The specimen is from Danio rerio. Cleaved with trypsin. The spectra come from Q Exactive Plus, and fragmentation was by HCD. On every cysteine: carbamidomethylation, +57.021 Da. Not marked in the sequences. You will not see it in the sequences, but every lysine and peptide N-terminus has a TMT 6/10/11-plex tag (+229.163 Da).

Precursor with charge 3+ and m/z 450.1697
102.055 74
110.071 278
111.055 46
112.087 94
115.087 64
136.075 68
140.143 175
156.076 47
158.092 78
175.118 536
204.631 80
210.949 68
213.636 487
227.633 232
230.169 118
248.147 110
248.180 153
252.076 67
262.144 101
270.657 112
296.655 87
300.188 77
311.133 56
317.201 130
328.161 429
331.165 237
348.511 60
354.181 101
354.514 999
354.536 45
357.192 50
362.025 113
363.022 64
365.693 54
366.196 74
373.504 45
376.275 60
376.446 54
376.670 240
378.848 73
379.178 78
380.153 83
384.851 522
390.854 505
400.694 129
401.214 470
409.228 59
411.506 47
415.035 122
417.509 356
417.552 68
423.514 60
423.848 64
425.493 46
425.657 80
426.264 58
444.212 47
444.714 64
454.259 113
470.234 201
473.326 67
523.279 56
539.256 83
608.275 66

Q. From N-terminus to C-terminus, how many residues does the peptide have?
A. It contains 8 residues.

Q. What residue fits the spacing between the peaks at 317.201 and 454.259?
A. The peaks are 137.058 apart, matching histidine (H) with residue mass 137.059.

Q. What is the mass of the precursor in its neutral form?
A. M = (m/z − 1.00728) × 3 = 1347.487 Da.

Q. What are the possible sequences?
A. SHS[Phospho]CS[Phospho]PER
Estimated probability: 0.98

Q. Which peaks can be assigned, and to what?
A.
175.12	y1
401.21	y3
317.20	b1
454.26	b2
227.63	b2++
311.13	b3++
158.09	y1-NH3
470.23	y4-H3PO4
523.28	b3-H3PO4
262.14	b3-H3PO4++
425.66	b5-H3PO4++
426.26	a2
417.51	p-H3PO4+++
102.06	imm(E)
110.07	imm(H)
112.09	imm(R-NH3)
230.17	cleaved tag

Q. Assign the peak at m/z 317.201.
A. m/z 317.201: b1, the first residue (S), charge 1+.

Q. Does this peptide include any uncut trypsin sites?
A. Zero.

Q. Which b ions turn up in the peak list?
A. b1, b2 and b3.

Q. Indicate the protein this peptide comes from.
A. Bromodomain and PHD finger-containing protein 3 (brpf3b, F6P390), residues 1004 to 1011.